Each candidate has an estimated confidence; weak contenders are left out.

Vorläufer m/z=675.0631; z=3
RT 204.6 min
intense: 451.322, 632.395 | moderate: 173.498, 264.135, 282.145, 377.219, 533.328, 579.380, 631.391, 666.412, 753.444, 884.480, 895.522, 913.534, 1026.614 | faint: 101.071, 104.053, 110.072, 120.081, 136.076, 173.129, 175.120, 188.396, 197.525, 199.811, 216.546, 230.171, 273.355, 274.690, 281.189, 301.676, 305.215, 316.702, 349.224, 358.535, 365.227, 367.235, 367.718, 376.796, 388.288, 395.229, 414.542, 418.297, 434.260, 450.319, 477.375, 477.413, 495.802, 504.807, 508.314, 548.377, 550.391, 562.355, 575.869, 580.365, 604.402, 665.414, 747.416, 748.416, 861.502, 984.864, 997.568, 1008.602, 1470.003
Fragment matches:
b3: 632.395
y1: 451.322
y4: 753.444
b2: 533.328
b6-H2O: 895.522
int(PPS-H2O): 264.135
b6: 913.534
y5: 884.480
y3: 666.412
int(PPS): 282.145
b7: 1026.614
y2: 579.380
b1: 434.260
int(PPSI): 395.229
y2-NH3: 562.355
intact tag: 305.215
imm. M: 104.053
a3: 604.402
int(PPSII): 508.314
y6: 997.568
b7-H2O: 1008.602
imm. Q: 101.071
Candidate: [TMTpro]-EVVPPSIIMSSQK[TMTpro]
How sure: 0.99
Not ruled out: -
Modifications: a TMTpro tag on the N-terminus and a TMTpro tag on K13 | Molecular formula: C78[13C]14H157N17[15N]4O26S | Explained intensity: 66% | Bonds covered: 10 of 12 | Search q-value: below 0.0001 | From protein: NADH dehydrogenase [ubiquinone] 1 alpha subcomplex subunit 7 (Ndufa7, Q9Z1P6) | Position in protein: 62-74 | Observed mass: 2022.167 Da

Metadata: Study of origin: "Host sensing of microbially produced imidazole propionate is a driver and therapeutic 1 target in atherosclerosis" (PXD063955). The sample material stems from Mus musculus. Proteins were proteolysed with trypsin. How were the spectra acquired? On Orbitrap Fusion, using HCD.